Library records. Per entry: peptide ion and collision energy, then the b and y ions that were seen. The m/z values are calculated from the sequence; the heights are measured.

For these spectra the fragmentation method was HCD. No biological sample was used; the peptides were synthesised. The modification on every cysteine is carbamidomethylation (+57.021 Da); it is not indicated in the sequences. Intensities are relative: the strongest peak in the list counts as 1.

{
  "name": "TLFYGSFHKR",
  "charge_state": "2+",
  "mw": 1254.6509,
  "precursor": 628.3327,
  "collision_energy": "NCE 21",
  "masses": [175.119, 215.139, 362.207, 447.733, 521.267, 731.395, 894.458, 1041.526, 1081.547],
  "heights": [0.11, 0.20, 0.19, 0.07, 1.00, 0.25, 0.36, 0.28, 0.07],
  "assignment": ["y1", "b2", "b3", "y7^2", "y8^2", "y6", "y7", "y8", "b9"]
}

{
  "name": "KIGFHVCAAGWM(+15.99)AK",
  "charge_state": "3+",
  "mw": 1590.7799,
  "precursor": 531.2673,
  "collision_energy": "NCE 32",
  "masses": [147.113, 218.150, 242.186, 276.136, 292.171, 299.208, 340.165, 341.705, 365.185, 421.721, 446.276, 455.699, 457.239, 492.758, 505.233, 521.269, 551.265, 573.763, 583.335, 608.286, 614.308, 647.297, 675.808, 679.323, 682.404, 687.826, 723.344, 732.350, 750.360, 842.434, 910.391, 984.508, 1009.459, 1041.530, 1146.518, 1227.609],
  "heights": [0.34, 0.39, 0.09, 0.02, 0.44, 0.02, 0.02, 0.12, 0.32, 0.25, 0.09, 0.13, 0.15, 0.08, 0.06, 0.10, 0.17, 0.61, 0.91, 0.64, 0.10, 0.12, 1.00, 0.70, 0.19, 0.03, 0.05, 0.93, 0.60, 0.03, 0.84, 0.03, 0.31, 0.10, 0.02, 0.04],
  "assignment": ["y1", "y2", "b2", "y4^2", "b5^2", "b3", "y6^2", "b6^2", "y3", "b7^2", "b4", "y8^2", "b8^2", "b9^2", "y9^2", "b10^2", "y4", "y10^2", "b5", "y5", "b11^2", "y11^2", "y12^2", "y6", "b6", "b12^2", "b13^2", "y13^2", "y7", "b7", "y8", "b9", "y9", "b10", "y10", "b11"]
}

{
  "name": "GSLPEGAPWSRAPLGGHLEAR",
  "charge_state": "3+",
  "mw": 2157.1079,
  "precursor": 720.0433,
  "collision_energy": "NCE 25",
  "masses": [145.061, 175.119, 246.156, 258.145, 313.174, 341.685, 355.198, 370.196, 375.199, 475.264, 484.240, 488.283, 510.783, 541.262, 588.833, 605.304, 612.299, 625.342, 632.349, 653.831, 682.363, 709.352, 710.373, 725.389, 739.385, 773.916, 809.434, 837.945, 852.469, 902.466, 949.521, 950.992, 956.987, 1007.534, 1209.601],
  "heights": [0.01, 0.01, 0.07, 0.04, 0.01, 0.01, 0.01, 0.02, 0.01, 0.04, 0.02, 0.01, 0.01, 0.01, 0.01, 0.02, 0.06, 0.01, 0.03, 0.01, 0.01, 0.01, 0.01, 0.02, 0.04, 0.64, 0.07, 0.31, 0.01, 0.16, 0.03, 1.00, 0.01, 0.01, 0.01],
  "assignment": ["b2", "y1", "y2", "b3", "y5^2", "y6^2", "b4", "y7^2", "y3", "y9^2", "b5", "y4", "y10^2", "b6", "y11^2", "b12^2", "b7", "y5", "y12^2", "b13^2", "y6", "b8", "b14^2", "y13^2", "y7", "y14^2", "y15^2", "y16^2", "y8", "y17^2", "y9", "y18^2", "b19^2", "y19^2", "b12"]
}

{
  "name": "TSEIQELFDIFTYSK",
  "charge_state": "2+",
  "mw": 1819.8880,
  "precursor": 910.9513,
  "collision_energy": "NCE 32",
  "masses": [147.113, 189.087, 234.145, 318.130, 397.208, 431.214, 498.256, 559.272, 645.324, 688.315, 758.408, 801.399, 873.435, 1020.504, 1133.588, 1262.630, 1390.689, 1503.773],
  "heights": [0.19, 0.34, 0.43, 1.00, 0.44, 0.22, 0.56, 0.06, 0.60, 0.10, 0.28, 0.03, 0.32, 0.47, 0.29, 0.29, 0.18, 0.07],
  "assignment": ["y1", "b2", "y2", "b3", "y3", "b4", "y4", "b5", "y5", "b6", "y6", "b7", "y7", "y8", "y9", "y10", "y11", "y12"]
}

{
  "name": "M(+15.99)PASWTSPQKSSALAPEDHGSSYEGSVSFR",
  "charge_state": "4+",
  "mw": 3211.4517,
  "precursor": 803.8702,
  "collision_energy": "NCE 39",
  "masses": [175.119, 245.095, 316.133, 322.187, 403.165, 409.219, 508.288, 516.243, 589.244, 595.320, 613.283, 652.341, 656.799, 714.313, 777.324, 778.834, 781.384, 827.361, 854.380, 862.879, 919.421, 944.447, 998.456, 1031.479, 1041.972, 1106.019, 1118.511, 1175.533, 1218.575, 1312.592, 1312.615, 1427.619, 1556.661, 1653.714, 1724.751],
  "heights": [0.56, 0.68, 0.37, 0.15, 0.15, 0.29, 0.10, 0.05, 0.09, 0.11, 0.05, 0.85, 0.33, 0.32, 0.07, 0.04, 0.39, 0.82, 0.08, 0.30, 0.08, 0.31, 0.07, 0.39, 0.05, 0.05, 0.42, 1.00, 0.08, 0.53, 0.53, 0.14, 0.08, 0.38, 0.05],
  "assignment": ["y1", "b2", "b3", "y2", "b4", "y3", "y4", "y9^2", "b5", "y5", "y17^3", "y6", "y12^2", "y13^2", "b7", "y14^2", "y7", "y15^2", "b24^3", "y16^2", "y17^2", "y8", "y19^2", "y9", "y20^2", "y21^2", "y10", "y11", "y23^2", "y12", "y25^2", "y13", "y14", "y15", "y16"]
}

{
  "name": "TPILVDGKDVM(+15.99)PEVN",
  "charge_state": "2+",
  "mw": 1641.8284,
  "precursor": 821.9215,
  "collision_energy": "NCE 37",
  "masses": [133.061, 199.108, 232.129, 312.192, 361.172, 425.276, 458.225, 524.344, 605.260, 639.371, 706.361, 939.515, 1038.583, 1119.499, 1185.618, 1218.567],
  "heights": [0.32, 0.91, 0.27, 1.00, 0.02, 0.56, 0.38, 0.15, 0.07, 0.13, 0.02, 0.13, 0.08, 0.03, 0.06, 0.03],
  "assignment": ["y1", "b2", "y2", "b3", "y3", "b4", "y4", "b5", "y5", "b6", "b13^2", "b9", "b10", "y10", "b11", "y11"]
}

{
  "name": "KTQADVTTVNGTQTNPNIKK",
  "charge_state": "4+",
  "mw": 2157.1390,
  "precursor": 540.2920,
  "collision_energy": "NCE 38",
  "masses": [147.113, 272.640, 275.208, 300.197, 322.174, 357.219, 358.208, 388.292, 429.246, 502.335, 522.296, 544.273, 550.807, 599.388, 607.828, 643.341, 657.362, 713.430, 744.389, 814.478, 845.436, 942.537, 1043.584, 1100.606, 1214.649],
  "heights": [0.48, 0.05, 0.59, 0.14, 0.05, 0.07, 0.08, 0.18, 0.16, 0.08, 0.07, 1.00, 0.15, 0.96, 0.17, 0.44, 0.07, 0.20, 0.08, 0.39, 0.13, 0.15, 0.07, 0.13, 0.14],
  "assignment": ["y1", "b5^2", "y2", "y5^2", "b6^2", "y6^2", "b3", "y3", "b4", "y4", "y9^2", "b5", "y10^2", "y5", "y11^2", "b6", "y12^2", "y6", "b7", "y7", "b8", "y8", "y9", "y10", "y11"]
}

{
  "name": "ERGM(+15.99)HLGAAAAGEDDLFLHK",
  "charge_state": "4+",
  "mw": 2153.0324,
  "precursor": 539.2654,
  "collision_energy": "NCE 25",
  "masses": [147.113, 272.666, 284.172, 314.137, 329.208, 361.178, 370.679, 386.721, 397.256, 399.190, 423.200, 434.708, 444.235, 470.227, 499.884, 505.745, 508.756, 509.932, 537.267, 537.579, 541.264, 544.324, 569.775, 572.785, 608.304, 627.267, 634.296, 643.822, 657.408, 669.983, 679.341, 691.810, 707.852, 749.323, 764.394, 772.435, 805.865, 879.399, 887.462, 935.941, 1016.505, 1073.526, 1144.563],
  "heights": [0.21, 0.03, 0.26, 0.51, 0.29, 0.06, 0.88, 0.25, 0.29, 0.19, 0.07, 0.24, 0.37, 0.48, 0.04, 0.96, 0.09, 0.13, 0.27, 0.04, 0.93, 0.77, 1.00, 0.19, 0.25, 0.50, 0.46, 0.22, 0.21, 0.15, 0.14, 0.24, 0.93, 0.87, 0.11, 0.21, 0.19, 0.09, 0.30, 0.05, 0.06, 0.13, 0.06],
  "assignment": ["y1", "y4^2", "y2", "b5^2", "y5^2", "b11^3", "b6^2", "y6^2", "y3", "b7^2", "b13^3", "b8^2", "y7^2", "b9^2", "b15^3", "b10^2", "y8^2", "y15^3", "y9^2", "b16^3", "b11^2", "y4", "b12^2", "y10^2", "y11^2", "b5", "b13^2", "y12^2", "y5", "b19^3", "y13^2", "b14^2", "y14^2", "b15^2", "y15^2", "y6", "b16^2", "b17^2", "y7", "b18^2", "y8", "y9", "y10"]
}

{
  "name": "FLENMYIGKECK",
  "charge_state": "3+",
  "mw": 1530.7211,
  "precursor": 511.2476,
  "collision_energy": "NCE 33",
  "masses": [147.113, 261.160, 307.143, 311.155, 367.697, 436.186, 449.229, 504.245, 514.749, 564.281, 571.770, 621.302, 635.286, 636.292, 692.834, 734.387, 897.450, 1028.490, 1142.533],
  "heights": [0.31, 0.25, 0.37, 0.04, 0.05, 0.16, 0.11, 0.04, 0.13, 0.11, 0.22, 1.00, 0.06, 0.53, 0.22, 0.62, 0.50, 0.19, 0.08],
  "assignment": ["y1", "b2", "y2", "y5^2", "y6^2", "y3", "y7^2", "b4", "y8^2", "y4", "y9^2", "y5", "b5", "y10^2", "y11^2", "y6", "y7", "y8", "y9"]
}

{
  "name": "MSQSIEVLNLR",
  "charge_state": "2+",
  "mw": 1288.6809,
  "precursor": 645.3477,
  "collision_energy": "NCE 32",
  "masses": [175.119, 219.080, 288.203, 347.138, 402.246, 434.170, 515.330, 536.311, 547.254, 614.398, 676.297, 743.441, 775.365, 856.525, 943.557, 1002.492, 1071.616, 1158.648],
  "heights": [0.08, 0.09, 0.06, 0.07, 0.18, 0.10, 0.32, 0.01, 0.02, 0.37, 0.01, 1.00, 0.01, 0.42, 0.81, 0.01, 0.13, 0.13],
  "assignment": ["y1", "b2", "y2", "b3", "y3", "b4", "y4", "y9^2", "b5", "y5", "b6", "y6", "b7", "y7", "y8", "b9", "y9", "y10"]
}

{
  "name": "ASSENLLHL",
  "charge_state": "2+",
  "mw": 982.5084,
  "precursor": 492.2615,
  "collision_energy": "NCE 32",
  "masses": [132.102, 159.076, 246.108, 269.161, 369.711, 375.151, 382.245, 413.227, 456.743, 495.329, 602.278, 609.372, 738.414, 825.446, 912.479],
  "heights": [0.03, 0.31, 0.01, 1.00, 0.01, 0.01, 0.31, 0.02, 0.01, 0.16, 0.01, 0.40, 0.21, 0.41, 0.13],
  "assignment": ["y1", "b2", "b3", "y2", "y6^2", "b4", "y3", "y7^2", "y8^2", "y4", "b6", "y5", "y6", "y7", "y8"]
}

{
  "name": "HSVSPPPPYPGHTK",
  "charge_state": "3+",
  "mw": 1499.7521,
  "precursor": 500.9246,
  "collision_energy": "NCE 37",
  "masses": [147.113, 225.098, 248.160, 254.629, 303.156, 385.219, 411.199, 508.251, 539.294, 702.357, 799.410, 896.462],
  "heights": [0.08, 0.11, 0.09, 0.19, 0.12, 0.08, 1.00, 0.23, 0.62, 0.11, 0.23, 0.26],
  "assignment": ["y1", "b2", "y2", "b5^2", "b6^2", "y3", "b4", "b5", "y5", "y6", "y7", "y8"]
}

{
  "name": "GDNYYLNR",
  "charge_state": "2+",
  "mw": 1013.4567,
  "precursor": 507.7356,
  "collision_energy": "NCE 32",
  "masses": [173.056, 175.119, 287.099, 289.162, 364.690, 402.246, 450.162, 565.309, 728.373, 842.416],
  "heights": [0.16, 0.14, 0.15, 0.22, 0.02, 0.71, 0.04, 1.00, 0.35, 0.14],
  "assignment": ["b2", "y1", "b3", "y2", "y5^2", "y3", "b4", "y4", "y5", "y6"]
}

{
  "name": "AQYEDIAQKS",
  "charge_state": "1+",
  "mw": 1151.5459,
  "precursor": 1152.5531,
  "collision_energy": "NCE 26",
  "masses": [200.103, 234.145, 362.203, 363.166, 433.241, 492.209, 546.325, 607.236, 661.352, 720.320, 790.394, 791.357, 919.416, 953.457, 1047.510],
  "heights": [0.31, 0.15, 0.21, 0.20, 0.71, 0.17, 0.38, 0.88, 0.30, 1.00, 0.14, 0.70, 0.58, 0.28, 0.31],
  "assignment": ["b2", "y2", "y3", "b3", "y4", "b4", "y5", "b5", "y6", "b6", "y7", "b7", "b8", "y8", "b9"]
}